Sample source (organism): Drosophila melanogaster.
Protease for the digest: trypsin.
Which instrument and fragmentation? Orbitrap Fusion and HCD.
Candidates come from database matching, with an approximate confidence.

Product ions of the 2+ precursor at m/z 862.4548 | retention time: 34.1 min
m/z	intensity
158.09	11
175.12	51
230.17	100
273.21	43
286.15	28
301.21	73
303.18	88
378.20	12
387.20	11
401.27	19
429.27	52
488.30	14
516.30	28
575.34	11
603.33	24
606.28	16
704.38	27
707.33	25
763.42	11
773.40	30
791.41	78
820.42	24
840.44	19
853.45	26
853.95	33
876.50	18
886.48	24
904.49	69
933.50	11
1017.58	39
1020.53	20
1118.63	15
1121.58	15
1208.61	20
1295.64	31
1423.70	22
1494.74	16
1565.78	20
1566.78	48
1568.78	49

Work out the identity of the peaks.
m/z 158.09: y1-NH3
m/z 175.12: y1
m/z 230.17: tag ion
m/z 273.21: a1
m/z 286.15: y2-NH3
m/z 301.21: b1
m/z 303.18: y2
m/z 401.27: a2
m/z 429.27: b2
m/z 488.30: a3
m/z 516.30: b3
m/z 575.34: a4
m/z 603.33: b4
m/z 606.28: y5
m/z 704.38: b5
m/z 707.33: y6
m/z 763.42: a6
m/z 773.40: b6-H2O
m/z 791.41: b6
m/z 820.42: y7
m/z 853.45: precursor-H2O^2
m/z 853.95: precursor-NH3^2
m/z 876.50: a7
m/z 886.48: b7-H2O
m/z 904.49: b7
m/z 933.50: y8
m/z 1017.58: b8
m/z 1020.53: y9
m/z 1118.63: b9
m/z 1121.58: y10
m/z 1208.61: y11
m/z 1295.64: y12
m/z 1423.70: y13

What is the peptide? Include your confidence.
(tmt)-AQSSTSIITSSEQR
Reliability: 99%

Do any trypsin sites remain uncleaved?
Missed sites: 0.

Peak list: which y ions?
y1, y2, y5, y6, y7, y8, y9, y10, y11, y12 and y13.

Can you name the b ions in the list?
b1, b2, b3, b4, b5, b6, b7, b8 and b9.